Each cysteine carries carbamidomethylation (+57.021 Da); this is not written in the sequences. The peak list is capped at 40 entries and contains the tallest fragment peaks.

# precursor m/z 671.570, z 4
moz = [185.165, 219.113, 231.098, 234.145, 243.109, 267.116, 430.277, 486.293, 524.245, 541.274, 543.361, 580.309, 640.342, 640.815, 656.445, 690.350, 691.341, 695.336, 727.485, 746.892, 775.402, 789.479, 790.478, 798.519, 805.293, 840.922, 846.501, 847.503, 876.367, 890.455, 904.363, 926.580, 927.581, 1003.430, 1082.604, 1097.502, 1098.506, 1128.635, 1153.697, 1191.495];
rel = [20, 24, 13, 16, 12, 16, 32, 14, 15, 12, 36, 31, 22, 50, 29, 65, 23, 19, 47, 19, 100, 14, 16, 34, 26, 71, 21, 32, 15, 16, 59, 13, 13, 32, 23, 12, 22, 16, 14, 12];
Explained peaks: 580.31 = y4; 695.34 = y5 +D; 640.82 = y10(2+); 690.35 = y11(2+) +V; 746.89 = y12(2+) +L; 775.40 = y13(2+) +G; 840.92 = y14(2+) +M; 890.46 = y15(2+) +V; 805.29 = b7; 904.36 = b8 +V; 1003.43 = b9 +V; 1191.50 = b11 +MG; 267.12 = a2; 876.37 = a8
Candidate sequences:
1. YMNGHSDVVMGLVSLNRDDLYER: 0.90
Intensity explained: 49%
Bond coverage: 9 of 22
Protein's organism: Dicentrarchus labrax
Precursor neutral mass: 2682.251 Da
Order not shown by the fragments: Y1-D7, S14-D18, L20-R23
Probable co-eluting peptide: QVNQAVSNQDQAALLAALR, charge 3, m/z 670.70; its peaks: 430.28 = y4; 541.27 = b5; 543.36 = y5; 640.34 = b6; 656.45 = y6; 727.49 = y7; 798.52 = y8; 926.58 = y9

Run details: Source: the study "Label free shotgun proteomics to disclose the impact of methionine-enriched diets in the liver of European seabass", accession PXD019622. The biological material was derived from Dicentrarchus labrax. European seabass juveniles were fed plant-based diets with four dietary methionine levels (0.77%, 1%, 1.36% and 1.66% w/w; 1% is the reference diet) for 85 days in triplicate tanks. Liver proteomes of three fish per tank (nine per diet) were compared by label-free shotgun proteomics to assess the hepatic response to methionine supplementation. Conditions of this sample: material: liver; time: 85 days of feeding. Digestion: trypsin. These spectra were measured on Q Exactive.